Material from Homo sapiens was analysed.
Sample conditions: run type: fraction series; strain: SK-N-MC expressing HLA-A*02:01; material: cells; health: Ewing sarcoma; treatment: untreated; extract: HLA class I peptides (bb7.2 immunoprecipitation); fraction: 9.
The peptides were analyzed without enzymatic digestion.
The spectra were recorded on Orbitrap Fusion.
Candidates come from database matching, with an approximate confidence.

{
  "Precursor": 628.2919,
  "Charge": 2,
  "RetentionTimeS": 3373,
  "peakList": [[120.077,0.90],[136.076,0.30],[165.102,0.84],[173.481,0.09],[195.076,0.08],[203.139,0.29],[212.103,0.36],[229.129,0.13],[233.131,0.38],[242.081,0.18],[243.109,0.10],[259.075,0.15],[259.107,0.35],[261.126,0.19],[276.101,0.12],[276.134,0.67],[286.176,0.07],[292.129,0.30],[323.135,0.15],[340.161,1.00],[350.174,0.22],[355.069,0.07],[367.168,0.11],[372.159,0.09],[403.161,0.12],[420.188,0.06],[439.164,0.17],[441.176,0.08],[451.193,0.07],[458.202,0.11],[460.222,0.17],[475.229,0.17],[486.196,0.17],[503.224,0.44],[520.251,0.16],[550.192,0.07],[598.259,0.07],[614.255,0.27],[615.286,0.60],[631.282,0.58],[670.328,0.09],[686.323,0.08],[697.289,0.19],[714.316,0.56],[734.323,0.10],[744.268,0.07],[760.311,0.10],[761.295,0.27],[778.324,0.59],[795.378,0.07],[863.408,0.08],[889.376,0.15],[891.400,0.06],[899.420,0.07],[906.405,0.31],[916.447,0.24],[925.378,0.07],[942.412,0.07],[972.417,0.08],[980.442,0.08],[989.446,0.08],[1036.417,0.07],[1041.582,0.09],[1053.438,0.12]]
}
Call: FQPNQYQM[Oxidation]LA
Probability correct: 0.90
Mods: oxidation on M8 | Elemental formula: C56H82N14O17S | Intensity explained: 43% | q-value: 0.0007 | Source protein: 5'-3' exoribonuclease 2 (XRN2, Q9H0D6) | Position in protein: 904-913 | Precursor neutral mass: 1254.569 Da | Residues the ladder does not order: F1-Q2, P3-Q5, Y6-Q7, L9-A10
Labelled peaks: 136.076 imm(Y), 203.139 y2, 259.107 b2-NH3, 276.134 b2, 286.176 y3-CH4SO, 340.161 internal QPN, 350.174 y3, 420.188 internal QYQ, 439.164 internal YQM[Oxidation], 460.222 y4-H2O, 503.224 internal PNQY, 598.259 b5-NH3, 615.286 b5, 631.282 internal PNQYQ, 889.376 b7-NH3, 906.405 b7, 916.447 y8-CH4SO, 980.442 y8, 989.446 b8-CH4SO, 1036.417 b8-NH3, 1053.438 b8